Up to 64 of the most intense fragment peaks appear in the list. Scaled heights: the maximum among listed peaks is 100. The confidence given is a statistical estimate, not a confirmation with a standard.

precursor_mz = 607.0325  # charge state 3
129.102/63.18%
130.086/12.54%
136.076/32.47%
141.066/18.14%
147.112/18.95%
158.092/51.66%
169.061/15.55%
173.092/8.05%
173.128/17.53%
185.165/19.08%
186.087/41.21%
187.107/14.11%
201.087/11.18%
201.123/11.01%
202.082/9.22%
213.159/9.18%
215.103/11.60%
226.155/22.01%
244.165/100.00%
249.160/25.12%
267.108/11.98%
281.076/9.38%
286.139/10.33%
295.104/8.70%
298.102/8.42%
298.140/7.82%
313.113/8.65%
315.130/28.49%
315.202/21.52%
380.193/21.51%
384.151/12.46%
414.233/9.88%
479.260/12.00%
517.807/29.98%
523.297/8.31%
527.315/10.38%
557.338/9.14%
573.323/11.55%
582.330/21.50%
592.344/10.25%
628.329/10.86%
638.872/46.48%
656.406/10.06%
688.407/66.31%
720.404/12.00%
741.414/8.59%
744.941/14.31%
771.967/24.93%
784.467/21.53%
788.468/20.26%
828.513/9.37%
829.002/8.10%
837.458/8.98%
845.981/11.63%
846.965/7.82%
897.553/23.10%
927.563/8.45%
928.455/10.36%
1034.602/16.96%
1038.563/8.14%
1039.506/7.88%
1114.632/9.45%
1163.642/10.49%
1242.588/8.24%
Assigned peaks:
- 129.102: y1-H2O
- 130.086: y1-NH3
- 136.076: imm(Y)
- 147.112: y1
- 249.160: a2
- 688.407: b11++
- 771.967: y13++
- 828.513: y14++
- 927.563: y8
Best hit: YLELFLLAKQRVPTK (prob. 75%) or YLELFLLAKQRVTPK (prob. 15%)

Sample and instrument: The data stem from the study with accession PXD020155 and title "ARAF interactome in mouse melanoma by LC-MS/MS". The sample is from Mus musculus. Sample details: strain: NRAS-mutated mouse melanoma cells; material: cultured melanoma cells; medium: HAM F-12 with 10% fetal bovine serum; extract: anti-ARAF immunoprecipitation, on-bead tryptic digest. Proteolytic enzyme: trypsin. Instrument: Q Exactive HF-X (fragmentation by HCD).